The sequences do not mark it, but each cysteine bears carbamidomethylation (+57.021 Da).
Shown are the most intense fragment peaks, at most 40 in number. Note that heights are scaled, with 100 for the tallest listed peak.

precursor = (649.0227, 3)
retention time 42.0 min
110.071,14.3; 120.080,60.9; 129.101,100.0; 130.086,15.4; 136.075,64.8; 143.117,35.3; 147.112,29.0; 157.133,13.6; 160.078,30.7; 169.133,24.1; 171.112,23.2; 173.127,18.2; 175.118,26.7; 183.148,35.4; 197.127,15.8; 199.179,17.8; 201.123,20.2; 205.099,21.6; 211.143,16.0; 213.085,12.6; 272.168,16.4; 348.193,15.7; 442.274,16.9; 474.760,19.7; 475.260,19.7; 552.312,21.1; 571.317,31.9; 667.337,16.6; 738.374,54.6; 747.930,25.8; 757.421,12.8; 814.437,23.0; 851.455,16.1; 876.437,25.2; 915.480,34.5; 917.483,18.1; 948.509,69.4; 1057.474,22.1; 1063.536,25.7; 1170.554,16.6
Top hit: GLTFKPCLLTGSVEVAPR
Confidence in the match: very high
Modified residues: only the fixed ones | Molecular formula: C87H145N23O25S | Monoisotopic mass: 1944.0503 Da | Share of listed intensity explained: 27% | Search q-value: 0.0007 | Precursor neutral mass: 1944.046 Da | Order taken from the database: G1-L2, T3-L8, S12-V13, V15-A16
Marked peaks: 120.080 is imm(F), 143.117 is a2+, 171.112 is b2+, 175.118 is y1+, 272.168 is y2+, 442.274 is y4+, 571.317 is y5+, 757.421 is y7+, 814.437 is y8+, 915.480 is y9+, 917.483 is b8+
Probably co-isolated: MTDPIADYLTR/2 at m/z 648.31, with 552.312 is y4+, 667.337 is y5+, 738.374 is y6+, 851.455 is y7+, 948.509 is y8+, 1063.536 is y9+

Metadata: Conditions of this sample: organism: human gut metagenome; material: feces (ex vivo cultured gut microbiota). The protease here was trypsin. Spectra were acquired by HCD fragmentation; the instrument was Orbitrap Exploris 480.